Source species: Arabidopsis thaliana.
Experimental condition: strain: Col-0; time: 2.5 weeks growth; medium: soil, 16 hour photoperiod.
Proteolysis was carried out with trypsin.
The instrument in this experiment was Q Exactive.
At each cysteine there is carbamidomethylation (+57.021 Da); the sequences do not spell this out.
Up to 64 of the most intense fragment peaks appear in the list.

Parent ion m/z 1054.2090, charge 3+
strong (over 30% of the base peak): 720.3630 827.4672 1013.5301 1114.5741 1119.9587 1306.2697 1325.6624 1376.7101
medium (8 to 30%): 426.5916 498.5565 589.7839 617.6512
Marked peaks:
- 827.4672: y8
- 1013.5301: y10
- 1114.5741: y11
- 1325.6624: b12
- 1376.7101: y13
Peptide: NGRLAMFAM(ox)LGFFIQAYVTGEGPVENLAK [35%] / NGRLAM(ox)FAMLGFFIQAYVTGEGPVENLAK [25%]
Positional isomers that this scan does not fully resolve.
Observed mass: 3159.605 Da